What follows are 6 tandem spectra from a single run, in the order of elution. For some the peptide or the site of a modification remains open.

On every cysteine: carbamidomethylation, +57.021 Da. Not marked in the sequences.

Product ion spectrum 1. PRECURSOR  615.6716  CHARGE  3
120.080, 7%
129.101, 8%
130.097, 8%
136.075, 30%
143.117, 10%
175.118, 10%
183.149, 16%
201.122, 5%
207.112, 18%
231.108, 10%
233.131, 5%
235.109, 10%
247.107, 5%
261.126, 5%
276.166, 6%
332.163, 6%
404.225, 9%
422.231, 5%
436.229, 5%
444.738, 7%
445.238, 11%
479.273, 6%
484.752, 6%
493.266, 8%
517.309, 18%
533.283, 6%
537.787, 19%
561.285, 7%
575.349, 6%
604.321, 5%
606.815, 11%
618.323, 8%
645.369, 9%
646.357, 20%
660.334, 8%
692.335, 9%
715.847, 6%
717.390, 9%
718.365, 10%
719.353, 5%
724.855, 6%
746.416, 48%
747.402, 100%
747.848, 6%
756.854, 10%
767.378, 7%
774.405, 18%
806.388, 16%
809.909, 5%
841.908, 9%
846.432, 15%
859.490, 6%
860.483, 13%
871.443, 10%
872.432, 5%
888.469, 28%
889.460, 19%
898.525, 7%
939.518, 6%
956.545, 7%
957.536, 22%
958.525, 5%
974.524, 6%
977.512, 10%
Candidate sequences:
1. GLPHQIQNPITQ(+0.98)IQTR 80%
Peak labels:
120.080, 7% n/a
129.101, 8% n/a
130.097, 8% n/a
136.075, 30% n/a
143.117, 10% a2
175.118, 10% y1
183.149, 16% n/a
201.122, 5% n/a
207.112, 18% n/a
231.108, 10% n/a
233.131, 5% n/a
235.109, 10% n/a
247.107, 5% n/a
261.126, 5% n/a
276.166, 6% y2
332.163, 6% n/a
404.225, 9% y3
422.231, 5% y7-NH3^2
436.229, 5% b8-NH3^2
444.738, 7% b8^2
445.238, 11% n/a
479.273, 6% y8^2
484.752, 6% b9-NH3^2
493.266, 8% b9^2
517.309, 18% y4
533.283, 6% b5
537.787, 19% n/a
561.285, 7% n/a
575.349, 6% n/a
604.321, 5% int PHQIQ
606.815, 11% n/a
618.323, 8% n/a
645.369, 9% n/a
646.357, 20% n/a
660.334, 8% n/a
692.335, 9% n/a
715.847, 6% n/a
717.390, 9% n/a
718.365, 10% int PHQIQN
719.353, 5% n/a
724.855, 6% n/a
746.416, 48% n/a
747.402, 100% y6
747.848, 6% n/a
756.854, 10% n/a
767.378, 7% n/a
774.405, 18% n/a
806.388, 16% n/a
809.909, 5% n/a
841.908, 9% n/a
846.432, 15% n/a
859.490, 6% n/a
860.483, 13% y7
871.443, 10% b8-NH3
872.432, 5% n/a
888.469, 28% b8
889.460, 19% n/a
898.525, 7% n/a
939.518, 6% y8-H2O
956.545, 7% n/a
957.536, 22% y8
958.525, 5% n/a
974.524, 6% n/a
977.512, 10% n/a

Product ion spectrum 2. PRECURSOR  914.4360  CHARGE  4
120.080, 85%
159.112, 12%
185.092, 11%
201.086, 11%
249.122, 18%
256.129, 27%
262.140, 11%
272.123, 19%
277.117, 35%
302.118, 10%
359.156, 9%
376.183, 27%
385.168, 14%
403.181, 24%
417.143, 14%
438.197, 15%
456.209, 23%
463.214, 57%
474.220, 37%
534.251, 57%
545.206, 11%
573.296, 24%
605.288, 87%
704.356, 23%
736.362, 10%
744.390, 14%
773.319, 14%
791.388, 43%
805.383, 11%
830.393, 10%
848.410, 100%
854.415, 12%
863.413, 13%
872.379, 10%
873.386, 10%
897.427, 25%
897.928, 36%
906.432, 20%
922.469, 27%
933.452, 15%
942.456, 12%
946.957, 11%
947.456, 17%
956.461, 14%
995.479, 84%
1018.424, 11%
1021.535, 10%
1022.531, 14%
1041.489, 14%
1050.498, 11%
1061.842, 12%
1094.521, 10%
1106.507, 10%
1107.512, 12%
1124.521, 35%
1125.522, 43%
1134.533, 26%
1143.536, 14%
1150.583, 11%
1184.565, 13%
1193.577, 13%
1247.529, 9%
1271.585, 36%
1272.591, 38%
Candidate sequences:
1. TTAEAPGM(+15.99)N(+0.98)GAVEVPRPTNTSVSVFEFGSVAASNDK 65%
2. TTAEAP(+15.99)GMN(+0.98)GAVEVPRPTNTSVSVFEFGSVAASNDK 5%
Peak labels for the leading candidate:
120.080, 85% immonium F
159.112, 12% n/a
185.092, 11% b2-H2O
201.086, 11% int AE
249.122, 18% int FE-CO
256.129, 27% b3-H2O
262.140, 11% y2
272.123, 19% int AEA
277.117, 35% int FE
302.118, 10% int PGM(+15.99)
359.156, 9% y3-NH3
376.183, 27% y3
385.168, 14% b4-H2O
403.181, 24% b4
417.143, 14% int PGM(+15.99)N(+0.98)
438.197, 15% n/a
456.209, 23% b5-H2O
463.214, 57% y4
474.220, 37% b5
534.251, 57% y5
545.206, 11% int PGM(+15.99)N(+0.98)GA
573.296, 24% n/a
605.288, 87% y6
704.356, 23% y7
736.362, 10% n/a
744.390, 14% n/a
773.319, 14% n/a
791.388, 43% y8
805.383, 11% n/a
830.393, 10% y9-H2O
848.410, 100% y9
854.415, 12% n/a
863.413, 13% n/a
872.379, 10% n/a
873.386, 10% n/a
897.427, 25% n/a
897.928, 36% n/a
906.432, 20% n/a
922.469, 27% y27^3
933.452, 15% n/a
942.456, 12% n/a
946.957, 11% n/a
947.456, 17% n/a
956.461, 14% n/a
995.479, 84% y10
1018.424, 11% n/a
1021.535, 10% n/a
1022.531, 14% n/a
1041.489, 14% n/a
1050.498, 11% n/a
1061.842, 12% n/a
1094.521, 10% n/a
1106.507, 10% y11-H2O
1107.512, 12% y11-H2O iso1
1124.521, 35% y11
1125.522, 43% y11 iso1
1134.533, 26% b23-NH3^2
1143.536, 14% n/a
1150.583, 11% n/a
1184.565, 13% n/a
1193.577, 13% n/a
1247.529, 9% n/a
1271.585, 36% y12
1272.591, 38% y12 iso1

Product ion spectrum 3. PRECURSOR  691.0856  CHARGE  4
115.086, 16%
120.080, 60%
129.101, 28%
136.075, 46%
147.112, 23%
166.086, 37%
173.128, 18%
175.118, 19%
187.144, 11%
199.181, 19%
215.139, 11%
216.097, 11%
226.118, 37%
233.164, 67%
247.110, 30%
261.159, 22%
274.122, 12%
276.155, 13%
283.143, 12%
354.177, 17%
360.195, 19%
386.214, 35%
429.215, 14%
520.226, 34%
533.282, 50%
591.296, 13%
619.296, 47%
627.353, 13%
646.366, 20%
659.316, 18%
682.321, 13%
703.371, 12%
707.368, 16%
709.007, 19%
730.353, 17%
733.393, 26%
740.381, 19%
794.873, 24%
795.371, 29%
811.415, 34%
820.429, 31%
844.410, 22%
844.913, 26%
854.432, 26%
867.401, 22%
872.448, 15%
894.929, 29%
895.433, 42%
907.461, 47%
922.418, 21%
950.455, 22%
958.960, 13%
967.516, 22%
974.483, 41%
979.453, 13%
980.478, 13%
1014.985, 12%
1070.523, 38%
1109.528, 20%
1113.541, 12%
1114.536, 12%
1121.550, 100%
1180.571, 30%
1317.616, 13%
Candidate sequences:
1. VM(+15.99)LCVPQQTVEAAHAEICGNLFEK at M+1 98%
Modified residues: oxidation on M2
Peak labels:
115.086, 16% n/a
120.080, 60% immonium F
129.101, 28% y1-H2O
136.075, 46% n/a
147.112, 23% y1
166.086, 37% n/a
173.128, 18% n/a
175.118, 19% n/a
187.144, 11% n/a
199.181, 19% n/a
215.139, 11% n/a
216.097, 11% n/a
226.118, 37% n/a
233.164, 67% n/a
247.110, 30% b2
261.159, 22% n/a
274.122, 12% n/a
276.155, 13% y2
283.143, 12% n/a
354.177, 17% int PQQ
360.195, 19% b3
386.214, 35% n/a
429.215, 14% n/a
520.226, 34% b4
533.282, 50% n/a
591.296, 13% a5
619.296, 47% b5
627.353, 13% n/a
646.366, 20% n/a
659.316, 18% y11^2
682.321, 13% y18^3
703.371, 12% n/a
707.368, 16% y6
709.007, 19% n/a
730.353, 17% y13^2
733.393, 26% n/a
740.381, 19% n/a
794.873, 24% y14^2
795.371, 29% y14^2 iso1
811.415, 34% n/a
820.429, 31% n/a
844.410, 22% b7
844.913, 26% n/a
854.432, 26% n/a
867.401, 22% y7
872.448, 15% n/a
894.929, 29% y16^2
895.433, 42% y16^2 iso1
907.461, 47% n/a
922.418, 21% n/a
950.455, 22% y17-NH3^2
958.960, 13% y17^2
967.516, 22% n/a
974.483, 41% n/a
979.453, 13% n/a
980.478, 13% y8
1014.985, 12% n/a
1070.523, 38% n/a
1109.528, 20% y9
1113.541, 12% n/a
1114.536, 12% n/a
1121.550, 100% n/a
1180.571, 30% y10
1317.616, 13% y11

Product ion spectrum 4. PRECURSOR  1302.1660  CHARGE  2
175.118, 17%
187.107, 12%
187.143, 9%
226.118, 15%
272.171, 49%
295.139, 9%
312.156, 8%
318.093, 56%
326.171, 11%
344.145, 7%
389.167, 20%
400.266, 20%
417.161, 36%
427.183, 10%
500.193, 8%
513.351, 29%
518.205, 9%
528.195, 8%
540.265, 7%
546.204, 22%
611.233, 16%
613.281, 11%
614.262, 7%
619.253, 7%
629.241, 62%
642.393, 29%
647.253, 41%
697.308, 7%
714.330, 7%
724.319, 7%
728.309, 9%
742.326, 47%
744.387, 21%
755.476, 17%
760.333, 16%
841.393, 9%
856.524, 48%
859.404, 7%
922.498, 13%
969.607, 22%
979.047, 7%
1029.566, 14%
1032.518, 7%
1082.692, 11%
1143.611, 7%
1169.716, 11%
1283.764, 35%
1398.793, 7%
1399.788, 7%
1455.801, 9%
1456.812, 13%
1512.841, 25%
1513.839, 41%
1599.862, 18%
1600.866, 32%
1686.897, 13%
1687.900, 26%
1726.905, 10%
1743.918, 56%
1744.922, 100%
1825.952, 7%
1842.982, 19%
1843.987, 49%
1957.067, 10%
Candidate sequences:
1. SDDVETIVGSSGGDNSLITLELKPR at M+1 99%
Modified residues: none
Peak labels:
175.118, 17% y1
187.107, 12% n/a
187.143, 9% n/a
226.118, 15% n/a
272.171, 49% y2
295.139, 9% n/a
312.156, 8% n/a
318.093, 56% b3
326.171, 11% n/a
344.145, 7% int DVE
389.167, 20% a4
400.266, 20% y3
417.161, 36% b4
427.183, 10% n/a
500.193, 8% n/a
513.351, 29% y4
518.205, 9% a5
528.195, 8% b5-H2O
540.265, 7% n/a
546.204, 22% b5
611.233, 16% n/a
613.281, 11% n/a
614.262, 7% n/a
619.253, 7% a6
629.241, 62% b6-H2O
642.393, 29% y5
647.253, 41% b6
697.308, 7% n/a
714.330, 7% n/a
724.319, 7% n/a
728.309, 9% n/a
742.326, 47% b7-H2O
744.387, 21% n/a
755.476, 17% y6
760.333, 16% b7
841.393, 9% b8-H2O
856.524, 48% y7
859.404, 7% b8
922.498, 13% n/a
969.607, 22% y8
979.047, 7% n/a
1029.566, 14% n/a
1032.518, 7% n/a
1082.692, 11% y9
1143.611, 7% n/a
1169.716, 11% y10
1283.764, 35% y11
1398.793, 7% y12
1399.788, 7% y12 iso1
1455.801, 9% y13
1456.812, 13% y13 iso1
1512.841, 25% y14
1513.839, 41% y14 iso1
1599.862, 18% y15
1600.866, 32% y15 iso1
1686.897, 13% y16
1687.900, 26% y16 iso1
1726.905, 10% y17-NH3
1743.918, 56% y17
1744.922, 100% y17 iso1
1825.952, 7% y18-NH3
1842.982, 19% y18
1843.987, 49% y18 iso1
1957.067, 10% n/a

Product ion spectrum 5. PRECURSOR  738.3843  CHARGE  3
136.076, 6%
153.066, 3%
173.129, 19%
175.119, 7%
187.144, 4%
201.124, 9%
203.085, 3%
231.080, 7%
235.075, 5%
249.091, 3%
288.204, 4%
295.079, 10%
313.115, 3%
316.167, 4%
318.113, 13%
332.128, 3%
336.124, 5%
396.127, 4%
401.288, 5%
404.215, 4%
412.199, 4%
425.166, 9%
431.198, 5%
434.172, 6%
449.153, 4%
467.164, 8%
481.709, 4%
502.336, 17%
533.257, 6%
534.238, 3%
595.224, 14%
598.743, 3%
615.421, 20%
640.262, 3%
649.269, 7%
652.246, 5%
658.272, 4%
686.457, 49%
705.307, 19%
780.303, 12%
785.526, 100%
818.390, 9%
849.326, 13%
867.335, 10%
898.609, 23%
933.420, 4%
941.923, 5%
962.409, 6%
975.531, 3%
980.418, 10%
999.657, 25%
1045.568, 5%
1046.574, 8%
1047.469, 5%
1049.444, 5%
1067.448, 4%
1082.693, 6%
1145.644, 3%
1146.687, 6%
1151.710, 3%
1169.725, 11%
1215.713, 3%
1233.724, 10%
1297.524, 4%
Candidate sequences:
1. M(+31.99)MTAQGQSLSM(+15.99)TIVAITILR 60%
2. MM(+31.99)TAQGQSLSM(+15.99)TIVAITILR 30%
Peak labels for the leading candidate:
136.076, 6% n/a
153.066, 3% n/a
173.129, 19% int SL-CO
175.119, 7% y1
187.144, 4% n/a
201.124, 9% int SL
203.085, 3% n/a
231.080, 7% int M(+15.99)T-H2O
235.075, 5% int SM(+15.99)
249.091, 3% int M(+15.99)T
288.204, 4% y2
295.079, 10% b2
313.115, 3% n/a
316.167, 4% n/a
318.113, 13% int SM(+15.99)T-H2O
332.128, 3% n/a
336.124, 5% int SM(+15.99)T
396.127, 4% b3
401.288, 5% y3
404.215, 4% n/a
412.199, 4% n/a
425.166, 9% n/a
431.198, 5% n/a
434.172, 6% n/a
449.153, 4% b4-H2O
467.164, 8% b4
481.709, 4% n/a
502.336, 17% y4
533.257, 6% n/a
534.238, 3% n/a
595.224, 14% b5
598.743, 3% n/a
615.421, 20% y5
640.262, 3% n/a
649.269, 7% n/a
652.246, 5% b6
658.272, 4% n/a
686.457, 49% y6
705.307, 19% n/a
780.303, 12% b7
785.526, 100% y7
818.390, 9% n/a
849.326, 13% b8-H2O
867.335, 10% b8
898.609, 23% y8
933.420, 4% n/a
941.923, 5% n/a
962.409, 6% b9-H2O
975.531, 3% n/a
980.418, 10% b9
999.657, 25% y9
1045.568, 5% n/a
1046.574, 8% n/a
1047.469, 5% n/a
1049.444, 5% b10-H2O
1067.448, 4% b10
1082.693, 6% y10-CH4SO
1145.644, 3% n/a
1146.687, 6% y10
1151.710, 3% n/a
1169.725, 11% y11-CH4SO
1215.713, 3% y11-H2O
1233.724, 10% y11
1297.524, 4% b12-H2O

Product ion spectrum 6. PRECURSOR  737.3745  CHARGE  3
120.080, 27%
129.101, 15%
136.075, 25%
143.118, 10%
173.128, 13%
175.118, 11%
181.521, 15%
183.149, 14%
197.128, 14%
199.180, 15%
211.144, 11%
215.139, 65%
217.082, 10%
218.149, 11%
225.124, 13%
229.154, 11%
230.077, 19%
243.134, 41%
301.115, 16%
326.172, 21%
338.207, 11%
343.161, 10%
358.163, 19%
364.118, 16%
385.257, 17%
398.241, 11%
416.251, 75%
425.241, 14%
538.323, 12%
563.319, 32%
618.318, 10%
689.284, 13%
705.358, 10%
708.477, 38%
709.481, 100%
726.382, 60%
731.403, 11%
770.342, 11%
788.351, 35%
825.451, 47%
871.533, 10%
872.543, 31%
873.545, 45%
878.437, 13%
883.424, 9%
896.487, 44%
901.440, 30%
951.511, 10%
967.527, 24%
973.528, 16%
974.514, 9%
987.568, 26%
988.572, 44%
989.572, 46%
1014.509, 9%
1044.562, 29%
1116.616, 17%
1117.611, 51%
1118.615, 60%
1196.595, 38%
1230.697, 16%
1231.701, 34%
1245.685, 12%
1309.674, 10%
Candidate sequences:
1. SEM(+15.99)PLDVLIN(+0.98)NAAVYFPTAK 55%
2. SEM(+15.99)PLDVLINN(+0.98)AAVYFPTAK 40%
Peak labels for the leading candidate:
120.080, 27% immonium F
129.101, 15% y1-H2O
136.075, 25% immonium Y
143.118, 10% n/a
173.128, 13% n/a
175.118, 11% n/a
181.521, 15% n/a
183.149, 14% n/a
197.128, 14% n/a
199.180, 15% n/a
211.144, 11% n/a
215.139, 65% n/a
217.082, 10% b2
218.149, 11% y2
225.124, 13% n/a
229.154, 11% n/a
230.077, 19% n/a
243.134, 41% n/a
301.115, 16% int N(+0.98)NA
326.172, 21% int PLD
338.207, 11% n/a
343.161, 10% int IN(+0.98)N
358.163, 19% n/a
364.118, 16% b3
385.257, 17% n/a
398.241, 11% y4-H2O
416.251, 75% y4
425.241, 14% int PLDV
538.323, 12% int PLDVL
563.319, 32% y5
618.318, 10% n/a
689.284, 13% b6
705.358, 10% n/a
708.477, 38% n/a
709.481, 100% n/a
726.382, 60% y6
731.403, 11% n/a
770.342, 11% b7-H2O
788.351, 35% b7
825.451, 47% y7
871.533, 10% n/a
872.543, 31% n/a
873.545, 45% n/a
878.437, 13% n/a
883.424, 9% b8-H2O
896.487, 44% y8
901.440, 30% b8
951.511, 10% n/a
967.527, 24% y9
973.528, 16% n/a
974.514, 9% n/a
987.568, 26% n/a
988.572, 44% n/a
989.572, 46% n/a
1014.509, 9% n/a
1044.562, 29% n/a
1116.616, 17% n/a
1117.611, 51% n/a
1118.615, 60% n/a
1196.595, 38% y11
1230.697, 16% n/a
1231.701, 34% n/a
1245.685, 12% n/a
1309.674, 10% y12

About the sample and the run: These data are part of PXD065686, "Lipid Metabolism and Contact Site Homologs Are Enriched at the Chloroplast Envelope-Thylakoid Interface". Biological source: Lathyrus oleraceus. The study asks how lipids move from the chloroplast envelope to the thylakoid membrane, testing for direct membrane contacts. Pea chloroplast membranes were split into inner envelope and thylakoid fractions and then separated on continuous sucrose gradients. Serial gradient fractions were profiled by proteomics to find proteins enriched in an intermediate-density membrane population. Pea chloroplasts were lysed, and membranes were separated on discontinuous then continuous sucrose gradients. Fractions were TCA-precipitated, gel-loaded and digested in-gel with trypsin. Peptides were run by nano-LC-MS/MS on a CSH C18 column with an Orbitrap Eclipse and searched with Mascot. Recorded for this sample: material: chloroplast membrane fraction; extract: sucrose gradient membrane fraction, in-gel tryptic digest. Protease used: trypsin. Instrument = Orbitrap Eclipse.